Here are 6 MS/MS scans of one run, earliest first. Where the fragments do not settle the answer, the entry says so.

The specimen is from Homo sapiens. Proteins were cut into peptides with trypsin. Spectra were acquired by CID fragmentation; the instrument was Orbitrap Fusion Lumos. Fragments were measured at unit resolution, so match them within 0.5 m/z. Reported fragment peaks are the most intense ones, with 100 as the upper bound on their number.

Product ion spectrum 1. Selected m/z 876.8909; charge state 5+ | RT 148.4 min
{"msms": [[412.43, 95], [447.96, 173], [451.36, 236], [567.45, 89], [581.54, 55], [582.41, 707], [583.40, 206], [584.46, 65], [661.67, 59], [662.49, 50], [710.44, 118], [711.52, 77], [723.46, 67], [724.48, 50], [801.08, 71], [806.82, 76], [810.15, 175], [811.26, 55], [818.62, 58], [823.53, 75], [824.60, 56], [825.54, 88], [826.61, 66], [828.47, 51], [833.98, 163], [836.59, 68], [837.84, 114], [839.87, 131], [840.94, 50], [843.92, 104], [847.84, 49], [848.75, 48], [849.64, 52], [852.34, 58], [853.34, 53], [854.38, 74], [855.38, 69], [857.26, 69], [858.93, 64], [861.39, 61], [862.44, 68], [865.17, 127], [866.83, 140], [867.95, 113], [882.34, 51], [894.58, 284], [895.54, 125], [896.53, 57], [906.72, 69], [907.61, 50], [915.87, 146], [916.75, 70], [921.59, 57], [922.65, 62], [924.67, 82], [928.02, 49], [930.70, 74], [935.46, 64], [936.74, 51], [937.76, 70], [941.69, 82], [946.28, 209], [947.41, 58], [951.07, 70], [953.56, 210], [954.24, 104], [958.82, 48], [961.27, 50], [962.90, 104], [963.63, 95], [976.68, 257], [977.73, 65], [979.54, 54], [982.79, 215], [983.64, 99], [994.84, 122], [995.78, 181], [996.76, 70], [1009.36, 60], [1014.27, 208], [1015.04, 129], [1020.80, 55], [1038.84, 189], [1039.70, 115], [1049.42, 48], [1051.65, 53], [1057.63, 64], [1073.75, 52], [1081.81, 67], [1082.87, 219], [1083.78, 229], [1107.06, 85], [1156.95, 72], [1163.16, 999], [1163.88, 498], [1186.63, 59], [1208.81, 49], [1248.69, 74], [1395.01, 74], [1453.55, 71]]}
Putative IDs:
- (tmtpro)-NSFGLAPAAPLQVHAPLSPNQTVEISLPLSTVGSVMK(tmtpro) as its M+1 isotope - low, 50%
- (tmtpro)-NSFGLAPAAPLQVHAPLSPN(deam)QTVEISLPLSTVGSVMK(tmtpro) - very low, 10%
- (tmtpro)-NSFGLAPAAPLQVHAPLSPNQ(deam)TVEISLPLSTVGSVMK(tmtpro) - very low, 10%
- (tmtpro)-N(deam)SFGLAPAAPLQVHAPLSPNQTVEISLPLSTVGSVMK(tmtpro) - very low, 5%
Peak assignments (first sequence):
451.36 → y1+
582.41 → y2+
825.54 → y5+
924.67 → y6+
710.44 → b4+
823.53 → b5+
412.43 → b5++
894.58 → b6+
447.96 → b6++
1038.84 → b18++
963.63 → a7+
583.40 → y2+ 13C
895.54 → b6+ 13C

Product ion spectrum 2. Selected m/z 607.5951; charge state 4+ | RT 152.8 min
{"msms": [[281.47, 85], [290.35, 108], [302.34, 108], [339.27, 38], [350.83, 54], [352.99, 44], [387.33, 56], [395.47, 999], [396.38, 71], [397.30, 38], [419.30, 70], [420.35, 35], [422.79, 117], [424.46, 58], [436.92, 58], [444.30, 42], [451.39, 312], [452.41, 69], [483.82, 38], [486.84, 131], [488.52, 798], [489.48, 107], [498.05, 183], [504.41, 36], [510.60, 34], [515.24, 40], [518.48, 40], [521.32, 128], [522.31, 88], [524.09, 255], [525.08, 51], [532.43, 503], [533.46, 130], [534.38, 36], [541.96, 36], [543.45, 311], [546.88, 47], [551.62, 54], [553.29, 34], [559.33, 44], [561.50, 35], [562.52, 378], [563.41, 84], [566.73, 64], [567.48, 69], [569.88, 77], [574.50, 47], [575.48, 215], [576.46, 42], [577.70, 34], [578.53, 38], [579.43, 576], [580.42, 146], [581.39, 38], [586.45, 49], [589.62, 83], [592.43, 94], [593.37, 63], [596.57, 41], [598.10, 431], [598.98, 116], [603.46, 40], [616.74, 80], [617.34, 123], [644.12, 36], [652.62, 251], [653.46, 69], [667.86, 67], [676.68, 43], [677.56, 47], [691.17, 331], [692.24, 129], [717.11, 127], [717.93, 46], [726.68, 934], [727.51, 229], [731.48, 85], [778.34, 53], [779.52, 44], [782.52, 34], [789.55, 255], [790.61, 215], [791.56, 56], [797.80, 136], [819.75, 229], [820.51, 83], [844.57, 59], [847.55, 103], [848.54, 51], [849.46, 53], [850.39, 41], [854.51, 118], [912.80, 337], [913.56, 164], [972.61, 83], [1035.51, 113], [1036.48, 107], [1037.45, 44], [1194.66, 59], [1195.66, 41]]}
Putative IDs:
- (tmtpro)-NLAPFFEAWAWPIQK(tmtpro) as its M+1 isotope - high, 99%
Elemental formula: C107[13C]14H174N22[15N]4O26
Backbone bonds with an ion: 12 of 14
Stretches of unproven order: P4-F5, P12-I13
Peak assignments:
451.39 → y1+
579.43 → y2+
290.35 → y2++
789.55 → y4+
395.47 → y4++
488.52 → y5++
524.09 → y6++
617.34 → y7++
652.62 → y8++
717.11 → y9++
912.80 → y12++
419.30 → b1+
532.43 → b2+
603.46 → b3+
302.34 → b3++
847.55 → b5+
562.52 → b7++
1194.66 → b8+
598.10 → b8++
691.17 → b9++
726.68 → b10++
819.75 → b11++
504.41 → a2+
575.48 → a3+
452.41 → y1+ 13C
533.46 → b2+ 13C
580.42 → y2+ 13C
848.54 → b5+ 13C
1195.66 → b8+ 13C

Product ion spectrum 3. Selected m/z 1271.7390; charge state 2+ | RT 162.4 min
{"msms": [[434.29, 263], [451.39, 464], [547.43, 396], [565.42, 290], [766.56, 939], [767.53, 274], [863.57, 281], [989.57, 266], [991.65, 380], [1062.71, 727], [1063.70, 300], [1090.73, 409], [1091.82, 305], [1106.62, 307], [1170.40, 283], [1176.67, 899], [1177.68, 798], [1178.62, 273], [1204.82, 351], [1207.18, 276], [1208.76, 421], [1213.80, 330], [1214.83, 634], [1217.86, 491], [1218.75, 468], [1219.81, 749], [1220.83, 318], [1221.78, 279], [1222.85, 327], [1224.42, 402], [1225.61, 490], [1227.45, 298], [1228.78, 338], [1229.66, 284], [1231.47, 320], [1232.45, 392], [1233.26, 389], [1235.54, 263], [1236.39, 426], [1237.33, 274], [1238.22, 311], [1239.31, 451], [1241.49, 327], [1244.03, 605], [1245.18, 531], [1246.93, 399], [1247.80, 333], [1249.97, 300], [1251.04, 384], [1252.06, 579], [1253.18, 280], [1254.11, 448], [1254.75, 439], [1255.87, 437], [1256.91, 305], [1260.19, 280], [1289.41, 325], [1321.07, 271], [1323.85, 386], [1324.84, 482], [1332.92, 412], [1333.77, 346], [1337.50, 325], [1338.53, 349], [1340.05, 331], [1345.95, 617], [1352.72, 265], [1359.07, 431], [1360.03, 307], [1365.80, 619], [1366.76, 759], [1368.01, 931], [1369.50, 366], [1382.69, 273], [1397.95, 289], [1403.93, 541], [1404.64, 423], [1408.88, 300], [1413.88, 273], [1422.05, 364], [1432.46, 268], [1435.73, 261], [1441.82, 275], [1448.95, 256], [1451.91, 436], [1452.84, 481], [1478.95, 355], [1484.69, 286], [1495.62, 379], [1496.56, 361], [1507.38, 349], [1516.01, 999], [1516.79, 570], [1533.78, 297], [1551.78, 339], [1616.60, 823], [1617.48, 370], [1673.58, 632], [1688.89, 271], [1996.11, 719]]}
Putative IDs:
- (tmtpro)-EIPFSLVQFPLWESLK(tmtpro) as its M+1 isotope - low, 55%
- (tmtpro)-EIPFSLVQ(deam)FPLWESLK(tmtpro) - very low, 10%
Peak assignments (first sequence):
451.39 → y1+
1176.67 → y7+
1323.85 → y8+
1451.91 → y9+
434.29 → b1+
547.43 → b2+
991.65 → b6+
1090.73 → b7+
1365.80 → b9+
1533.78 → y10-NH3+
1091.82 → b7+ 13C
1177.68 → y7+ 13C
1452.84 → y9+ 13C

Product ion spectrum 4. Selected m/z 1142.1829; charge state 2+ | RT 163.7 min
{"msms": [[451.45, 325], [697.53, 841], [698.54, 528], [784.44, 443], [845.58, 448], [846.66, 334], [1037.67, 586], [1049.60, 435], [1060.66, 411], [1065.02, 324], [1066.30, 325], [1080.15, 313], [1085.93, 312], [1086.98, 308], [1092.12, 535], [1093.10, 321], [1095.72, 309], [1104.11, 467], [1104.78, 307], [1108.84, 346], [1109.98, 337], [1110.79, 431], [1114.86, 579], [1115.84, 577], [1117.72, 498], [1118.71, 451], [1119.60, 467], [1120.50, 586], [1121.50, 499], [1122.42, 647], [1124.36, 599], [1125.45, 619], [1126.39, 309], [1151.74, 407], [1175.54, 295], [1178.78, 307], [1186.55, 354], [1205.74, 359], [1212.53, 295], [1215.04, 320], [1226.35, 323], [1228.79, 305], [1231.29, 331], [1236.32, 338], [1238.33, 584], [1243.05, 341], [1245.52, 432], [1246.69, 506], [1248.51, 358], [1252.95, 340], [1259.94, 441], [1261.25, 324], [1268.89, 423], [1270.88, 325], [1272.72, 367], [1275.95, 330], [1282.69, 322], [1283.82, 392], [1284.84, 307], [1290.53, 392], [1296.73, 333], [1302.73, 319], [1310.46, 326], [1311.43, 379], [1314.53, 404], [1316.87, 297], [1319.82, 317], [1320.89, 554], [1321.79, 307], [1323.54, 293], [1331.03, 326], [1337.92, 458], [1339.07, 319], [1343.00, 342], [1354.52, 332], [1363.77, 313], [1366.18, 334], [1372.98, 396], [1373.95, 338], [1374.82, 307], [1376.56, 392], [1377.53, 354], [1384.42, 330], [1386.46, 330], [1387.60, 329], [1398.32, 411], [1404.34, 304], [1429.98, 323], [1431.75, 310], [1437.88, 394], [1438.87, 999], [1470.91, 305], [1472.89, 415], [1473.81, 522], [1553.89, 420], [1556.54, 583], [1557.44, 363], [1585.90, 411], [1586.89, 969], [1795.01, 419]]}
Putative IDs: unknown

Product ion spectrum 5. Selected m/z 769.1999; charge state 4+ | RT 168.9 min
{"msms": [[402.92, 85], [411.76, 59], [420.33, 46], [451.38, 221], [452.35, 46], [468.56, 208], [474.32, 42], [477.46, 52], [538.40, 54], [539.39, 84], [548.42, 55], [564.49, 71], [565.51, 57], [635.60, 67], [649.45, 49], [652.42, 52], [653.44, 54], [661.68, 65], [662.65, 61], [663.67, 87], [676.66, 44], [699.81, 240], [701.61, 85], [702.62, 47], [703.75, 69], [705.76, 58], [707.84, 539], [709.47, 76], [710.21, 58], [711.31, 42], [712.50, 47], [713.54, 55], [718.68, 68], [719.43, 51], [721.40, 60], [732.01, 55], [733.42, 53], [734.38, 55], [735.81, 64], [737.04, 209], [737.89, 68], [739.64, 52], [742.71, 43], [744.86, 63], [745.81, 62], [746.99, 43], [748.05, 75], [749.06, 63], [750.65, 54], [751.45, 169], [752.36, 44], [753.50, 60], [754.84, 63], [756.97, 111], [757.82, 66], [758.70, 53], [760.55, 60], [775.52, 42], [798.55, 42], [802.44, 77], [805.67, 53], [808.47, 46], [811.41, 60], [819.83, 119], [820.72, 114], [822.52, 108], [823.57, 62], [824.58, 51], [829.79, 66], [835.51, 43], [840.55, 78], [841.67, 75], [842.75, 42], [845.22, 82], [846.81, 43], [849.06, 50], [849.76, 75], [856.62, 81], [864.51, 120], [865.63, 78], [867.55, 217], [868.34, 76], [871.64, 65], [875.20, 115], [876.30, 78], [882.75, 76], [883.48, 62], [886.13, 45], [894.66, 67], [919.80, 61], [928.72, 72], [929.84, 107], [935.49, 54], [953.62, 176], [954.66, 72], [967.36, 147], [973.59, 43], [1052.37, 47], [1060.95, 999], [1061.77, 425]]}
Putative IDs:
- (tmtpro)-SFLSTLPGQSLIDK(tmtpro)LYNIWIR as its M+1 isotope - fairly high, 95%
Elemental formula: C132[13C]14H232N30[15N]4O37
Backbone bonds with an ion: 8 of 20
Stretches of unproven order: S1-F2, S4-T5, P7-L11, I12-L15, N17-I18, W19-R21
Peak assignments:
474.32 → y3+
701.61 → y5+
864.51 → y6+
819.83 → y10++
1060.95 → y15++
707.84 → y15+++
539.39 → b2+
652.42 → b3+
840.55 → b5+
953.62 → b6+
822.52 → b5-H2O+
702.62 → y5+ 13C
823.57 → b5-H2O+ 13C
865.63 → y6+ 13C
954.66 → b6+ 13C

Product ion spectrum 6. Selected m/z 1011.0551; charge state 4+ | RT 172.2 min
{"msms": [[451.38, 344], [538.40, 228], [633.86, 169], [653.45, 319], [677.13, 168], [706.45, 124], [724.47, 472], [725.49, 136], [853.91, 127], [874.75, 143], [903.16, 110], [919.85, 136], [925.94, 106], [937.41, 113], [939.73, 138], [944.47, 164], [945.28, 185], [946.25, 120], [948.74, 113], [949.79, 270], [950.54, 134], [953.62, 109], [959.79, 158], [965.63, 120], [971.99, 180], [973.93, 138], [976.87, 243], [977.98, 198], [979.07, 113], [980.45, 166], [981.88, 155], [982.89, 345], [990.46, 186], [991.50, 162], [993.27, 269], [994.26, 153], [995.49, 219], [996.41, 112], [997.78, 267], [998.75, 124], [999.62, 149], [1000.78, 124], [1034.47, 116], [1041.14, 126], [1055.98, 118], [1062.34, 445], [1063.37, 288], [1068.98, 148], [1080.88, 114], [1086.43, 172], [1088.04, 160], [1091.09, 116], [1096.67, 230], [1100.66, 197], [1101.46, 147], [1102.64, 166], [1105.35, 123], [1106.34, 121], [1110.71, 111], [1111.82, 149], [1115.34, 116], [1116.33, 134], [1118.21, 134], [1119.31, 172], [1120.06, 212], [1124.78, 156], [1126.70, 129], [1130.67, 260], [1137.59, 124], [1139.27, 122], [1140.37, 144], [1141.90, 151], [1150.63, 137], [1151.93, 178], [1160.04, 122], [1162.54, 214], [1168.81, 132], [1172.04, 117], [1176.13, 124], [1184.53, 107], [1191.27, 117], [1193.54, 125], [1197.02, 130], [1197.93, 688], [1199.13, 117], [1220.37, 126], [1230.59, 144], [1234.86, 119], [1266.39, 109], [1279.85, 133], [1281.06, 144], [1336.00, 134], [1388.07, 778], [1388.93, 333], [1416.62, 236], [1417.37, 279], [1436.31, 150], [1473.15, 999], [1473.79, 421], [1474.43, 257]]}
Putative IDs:
- (tmtpro)-LFYSNIQTVIN(deam)NWLLIEGHTIGIGDSIADSK(tmtpro) - very low, 20%
- (tmtpro)-LFYSNIQTVINN(deam)WLLIEGHTIGIGDSIADSK(tmtpro) - very low, 15%
- (tmtpro)-LFYSNIQTVINNWLLIEGHTIGIGDSIADSK(tmtpro) as its M+1 isotope - very low, 15%
- (tmtpro)-LFYSN(deam)IQTVINNWLLIEGHTIGIGDSIADSK(tmtpro) - very low, 10%
Peak assignments (first sequence):
451.38 → y1+
538.40 → y2+
653.45 → y3+
724.47 → y4+
1096.67 → y8+
1279.85 → y21++
1436.31 → y24++
1388.07 → b21++
1473.15 → b23++
706.45 → y4-H2O+
725.49 → y4+ 13C